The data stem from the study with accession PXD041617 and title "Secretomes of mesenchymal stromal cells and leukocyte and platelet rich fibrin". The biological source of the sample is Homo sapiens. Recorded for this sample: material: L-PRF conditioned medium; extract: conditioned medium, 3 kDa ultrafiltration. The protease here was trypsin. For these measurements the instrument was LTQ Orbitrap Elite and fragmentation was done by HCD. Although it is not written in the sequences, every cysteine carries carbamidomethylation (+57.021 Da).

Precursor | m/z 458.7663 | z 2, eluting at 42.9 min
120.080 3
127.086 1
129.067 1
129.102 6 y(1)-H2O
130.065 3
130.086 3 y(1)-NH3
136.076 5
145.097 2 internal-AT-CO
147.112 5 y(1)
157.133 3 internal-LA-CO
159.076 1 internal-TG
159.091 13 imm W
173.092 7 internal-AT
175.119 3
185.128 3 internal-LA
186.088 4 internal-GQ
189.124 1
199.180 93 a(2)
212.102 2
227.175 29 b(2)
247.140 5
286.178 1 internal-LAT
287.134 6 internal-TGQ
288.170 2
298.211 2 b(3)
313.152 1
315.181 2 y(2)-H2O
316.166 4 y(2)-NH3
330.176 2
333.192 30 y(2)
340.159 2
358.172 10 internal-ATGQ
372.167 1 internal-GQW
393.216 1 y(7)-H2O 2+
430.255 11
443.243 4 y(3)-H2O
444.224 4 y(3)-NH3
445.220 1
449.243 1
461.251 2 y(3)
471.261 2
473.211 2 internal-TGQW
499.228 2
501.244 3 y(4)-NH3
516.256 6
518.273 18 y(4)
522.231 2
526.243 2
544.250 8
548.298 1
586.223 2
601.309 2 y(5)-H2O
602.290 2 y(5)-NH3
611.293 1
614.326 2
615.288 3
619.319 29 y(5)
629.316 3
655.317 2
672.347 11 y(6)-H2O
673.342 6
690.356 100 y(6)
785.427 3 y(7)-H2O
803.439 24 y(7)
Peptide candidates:
#1 LLATGQWK, 99%
PTMs: none | Theoretical neutral mass: 915.5178 Da | Explained intensity: 82% | Cleavages seen: 7 of 7 | Source protein: Thrombospondin-1 (THBS1, P07996) | Species: Homo sapiens | Neutral mass: 915.518 Da | Peptide ends: one end was not made by the enzyme | Residues whose order the peaks leave open: none